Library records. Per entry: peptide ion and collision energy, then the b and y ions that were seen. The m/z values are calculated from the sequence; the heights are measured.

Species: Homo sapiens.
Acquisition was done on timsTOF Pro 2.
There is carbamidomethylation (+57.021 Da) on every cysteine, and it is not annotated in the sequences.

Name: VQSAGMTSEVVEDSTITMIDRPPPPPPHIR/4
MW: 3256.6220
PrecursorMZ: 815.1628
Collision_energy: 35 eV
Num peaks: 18
386.203 171 b4
443.225 962 b5
455.767 475 y8++
504.293 500 y9++
574.265 487 b6
639.857 390 y11++
696.399 329 y12++
812.443 560 y14++
813.473 134 y7
868.985 755 y15++
919.509 573 y16++
963.025 536 y17++
990.456 122 b10
1020.538 134 y18++
1085.060 439 y19++
1126.033 926 b21++
1223.085 999 b23++
1333.594 426 b13

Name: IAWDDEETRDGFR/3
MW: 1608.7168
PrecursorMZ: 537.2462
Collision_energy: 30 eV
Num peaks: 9
376.196 599 y6++
379.209 771 y3
440.717 485 y7++
562.752 500 y9++
620.265 814 y10++
713.305 999 y11++
748.824 328 y12++
1124.497 157 y9
1239.524 143 y10

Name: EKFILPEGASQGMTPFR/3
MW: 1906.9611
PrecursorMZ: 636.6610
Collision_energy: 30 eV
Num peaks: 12
419.240 394 y3
493.271 289 b9++
518.297 131 b4
631.381 329 b5
639.301 723 y12++
651.328 394 y5
695.843 145 y13++
708.350 999 y6
836.408 447 y7
914.498 342 b8
923.440 158 y8
1051.499 736 y10

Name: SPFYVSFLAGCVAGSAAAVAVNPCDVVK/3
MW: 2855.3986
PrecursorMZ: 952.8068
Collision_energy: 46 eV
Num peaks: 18
332.160 131 b3
460.277 404 y4
465.739 452 y8++
594.292 262 b5
620.307 773 y5
681.324 131 b6
717.360 999 y6
828.393 119 b7
831.403 357 y7
930.471 381 y8
941.477 761 b8
958.472 571 y20++
1001.508 535 y9
1100.577 594 y10
1171.614 333 y11
1229.566 262 b11
1242.651 381 y12
1528.779 262 y16

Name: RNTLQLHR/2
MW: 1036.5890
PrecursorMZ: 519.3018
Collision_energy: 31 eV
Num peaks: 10
312.178 627 y2
425.262 264 y3
485.283 255 b4
553.320 108 y4
613.342 999 b5
666.405 607 y5
726.426 225 b6
767.452 118 y6
863.485 206 b7
881.495 598 y7

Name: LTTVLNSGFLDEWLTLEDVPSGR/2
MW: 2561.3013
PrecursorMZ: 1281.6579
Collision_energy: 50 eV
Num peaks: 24
316.187 108 b3
319.172 112 y3
415.255 153 b4
416.225 999 y4
515.294 332 y5
528.339 249 b5
630.321 141 y6
642.382 170 b6
729.414 282 b7
759.363 386 y7
872.447 319 y8
933.504 265 b9
973.495 290 y9
1046.588 162 b10
1086.579 274 y10
1161.615 95 b11
1272.658 41 y11
1290.658 373 b12
1401.701 46 y12
1476.737 174 b13
1516.728 245 y13
1589.821 46 b14
1629.812 174 y14
1690.869 116 b15